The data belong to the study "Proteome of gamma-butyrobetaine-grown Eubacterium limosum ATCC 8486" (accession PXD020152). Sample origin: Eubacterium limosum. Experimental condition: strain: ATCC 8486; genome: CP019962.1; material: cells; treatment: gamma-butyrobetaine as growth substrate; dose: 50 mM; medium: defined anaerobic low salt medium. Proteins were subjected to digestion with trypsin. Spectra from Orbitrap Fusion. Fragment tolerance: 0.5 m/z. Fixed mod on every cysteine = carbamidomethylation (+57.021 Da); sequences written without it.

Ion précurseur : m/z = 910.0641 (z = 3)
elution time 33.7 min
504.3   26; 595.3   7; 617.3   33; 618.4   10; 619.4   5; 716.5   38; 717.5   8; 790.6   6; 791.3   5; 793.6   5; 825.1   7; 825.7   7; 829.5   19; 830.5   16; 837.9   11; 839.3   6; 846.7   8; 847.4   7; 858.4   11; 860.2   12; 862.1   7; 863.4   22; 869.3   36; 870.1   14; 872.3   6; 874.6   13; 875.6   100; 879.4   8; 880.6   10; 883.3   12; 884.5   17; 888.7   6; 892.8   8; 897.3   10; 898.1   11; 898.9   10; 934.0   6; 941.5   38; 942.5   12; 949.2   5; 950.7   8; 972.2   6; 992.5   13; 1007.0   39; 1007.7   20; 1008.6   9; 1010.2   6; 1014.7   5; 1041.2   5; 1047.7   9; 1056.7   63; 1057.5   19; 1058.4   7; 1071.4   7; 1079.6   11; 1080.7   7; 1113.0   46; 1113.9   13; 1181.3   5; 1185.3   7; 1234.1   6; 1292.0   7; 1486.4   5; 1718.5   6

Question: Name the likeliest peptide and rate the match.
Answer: LSCAYDEMTNADDYSYIVINQDK (prob. 0.99)

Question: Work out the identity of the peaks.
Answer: y4 (504.3), b5 (595.3), y5 (617.3), y5 13C (618.4), y6 (716.5), y6 13C (717.5), y7 (829.5), b7 (839.3), b15(2+) (869.3), b16-H2O(2+) (941.5), b16(2+) (950.7), y8 (992.5), b17(2+) (1007.0), y17(2+) (1010.2), b18-H2O(2+) (1047.7), b18(2+) (1056.7), b9 (1071.4), y9 (1079.6), y9 13C (1080.7), b19(2+) (1113.0), b10 (1185.3), b21(2+) (1234.1), b13 (1486.4)

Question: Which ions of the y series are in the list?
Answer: y4, y5, y6, y7, y8, y9 and y17.

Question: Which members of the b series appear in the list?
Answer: b5, b7, b9, b10, b13, b15, b16, b17, b18, b19 and b21.

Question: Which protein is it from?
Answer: Guanylate kinase (gmk, A0AAC9QUD7), residues 157 to 179.

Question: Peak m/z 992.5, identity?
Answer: The signal at m/z 992.5 corresponds to y8, namely the last 8 residues (YIVINQDK), charge 1+.